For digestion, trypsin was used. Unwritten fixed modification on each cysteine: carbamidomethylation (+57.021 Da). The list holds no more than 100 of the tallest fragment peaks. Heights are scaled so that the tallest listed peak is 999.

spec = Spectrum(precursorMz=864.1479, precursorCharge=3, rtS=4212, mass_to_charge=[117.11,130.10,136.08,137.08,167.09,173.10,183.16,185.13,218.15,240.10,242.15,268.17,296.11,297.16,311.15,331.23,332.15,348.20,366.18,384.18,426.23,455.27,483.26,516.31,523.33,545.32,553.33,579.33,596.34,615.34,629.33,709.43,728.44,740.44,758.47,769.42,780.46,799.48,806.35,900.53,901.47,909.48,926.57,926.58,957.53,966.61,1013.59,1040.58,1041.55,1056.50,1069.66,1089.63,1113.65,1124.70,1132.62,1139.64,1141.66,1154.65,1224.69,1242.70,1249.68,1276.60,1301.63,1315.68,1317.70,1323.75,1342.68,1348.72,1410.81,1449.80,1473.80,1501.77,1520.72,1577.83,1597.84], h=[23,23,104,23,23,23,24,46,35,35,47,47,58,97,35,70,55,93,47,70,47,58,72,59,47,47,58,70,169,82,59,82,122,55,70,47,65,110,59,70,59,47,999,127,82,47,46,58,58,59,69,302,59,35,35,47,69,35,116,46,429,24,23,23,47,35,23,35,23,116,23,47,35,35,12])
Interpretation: IAYPLGLATLGATVCYPAQSVIIAK, probability 0.99
Chemical formula: C120H196N28O33S; Mass error: -0.8 ppm; Backbone bonds with an ion: 15 of 24; Observed mass: 2589.422 Da; Stretches of unproven order: I1-A2, P4-G6, G11-A12, P17-A18, Q19-I22, A24-K25
What each peak is:
m/z 136.08: imm Y
m/z 185.13: b(2)
m/z 218.15: y(2)
m/z 242.15: int. GLA
m/z 268.17: int. PLG
m/z 331.23: y(3)
m/z 348.20: b(3)
m/z 455.27: y(9)-NH3++
m/z 483.26: int. PAQSV
m/z 545.32: y(10)++
m/z 553.33: int. PLGLAT
m/z 596.34: int. PAQSVI
m/z 615.34: b(6)
m/z 728.44: b(7)
m/z 758.47: y(7)
m/z 799.48: b(8)
m/z 900.53: b(9)
m/z 926.57: y(9)
m/z 1013.59: b(10)
m/z 1089.63: y(10)
m/z 1141.66: b(12)
m/z 1224.69: b(13)-H2O
m/z 1242.70: b(13)
m/z 1249.68: y(11)
m/z 1323.75: b(14)-H2O
m/z 1348.72: y(12)
m/z 1449.80: y(13)
m/z 1577.83: y(15)